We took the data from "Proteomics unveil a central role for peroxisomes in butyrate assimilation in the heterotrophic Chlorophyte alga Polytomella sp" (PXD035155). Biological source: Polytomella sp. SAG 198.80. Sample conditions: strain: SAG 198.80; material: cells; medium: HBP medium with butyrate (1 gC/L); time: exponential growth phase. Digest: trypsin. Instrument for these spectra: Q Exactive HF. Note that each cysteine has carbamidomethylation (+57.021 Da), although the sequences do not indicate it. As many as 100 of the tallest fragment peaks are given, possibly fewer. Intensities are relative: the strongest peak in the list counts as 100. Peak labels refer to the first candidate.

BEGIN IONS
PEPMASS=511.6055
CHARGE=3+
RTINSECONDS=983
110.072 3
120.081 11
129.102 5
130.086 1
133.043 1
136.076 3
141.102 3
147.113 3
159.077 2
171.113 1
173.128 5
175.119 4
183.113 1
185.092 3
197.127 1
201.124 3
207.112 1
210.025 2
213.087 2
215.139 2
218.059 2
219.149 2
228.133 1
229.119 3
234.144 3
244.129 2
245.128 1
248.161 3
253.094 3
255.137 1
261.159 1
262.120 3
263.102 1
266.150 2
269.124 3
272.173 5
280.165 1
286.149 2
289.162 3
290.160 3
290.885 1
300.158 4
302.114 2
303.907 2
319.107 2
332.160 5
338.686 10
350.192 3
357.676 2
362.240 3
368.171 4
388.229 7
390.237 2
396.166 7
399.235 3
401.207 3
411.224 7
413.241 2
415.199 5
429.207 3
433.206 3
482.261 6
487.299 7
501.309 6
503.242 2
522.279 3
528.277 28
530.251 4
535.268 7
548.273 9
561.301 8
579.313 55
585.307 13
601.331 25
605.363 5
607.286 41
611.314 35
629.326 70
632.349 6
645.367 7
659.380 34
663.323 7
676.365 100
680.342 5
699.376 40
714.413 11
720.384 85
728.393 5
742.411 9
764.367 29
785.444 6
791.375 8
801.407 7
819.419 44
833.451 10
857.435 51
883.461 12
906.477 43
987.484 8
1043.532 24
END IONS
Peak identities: y1-H2O at 129.102, y1-NH3 at 130.086, immonium Y at 136.076, y1 at 147.113, y2 at 248.161, internal PPA at 266.150, b2-NH3 at 269.124, b2 at 286.149, y5^2 at 290.160, internal PAY at 332.160, y6^2 at 338.686, b3 at 399.235, y3 at 411.224, internal PAYT at 433.206, y4 at 482.261, b4 at 528.277, y5-H2O at 561.301, y5 at 579.313, a5 at 601.331, b5-H2O at 611.314, b5 at 629.326, y6 at 676.365, a6 at 714.413, b6 at 742.411, b7 at 857.435
Top candidate: ERIETIDPPAYTK
P(correct): 99%
Mods: none
Chemical formula: C68H109N17O23
Calculated monoisotopic mass: 1531.7882 Da
Precursor error: +4.2 ppm
Bond coverage: 11 of 12
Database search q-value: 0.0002
Protein match: 2-oxoglutarate dehydrogenase, mitochondrial (PPAR00522_LOCUS21743, A0A7S0YTI5)
Order taken from the database: E1-R2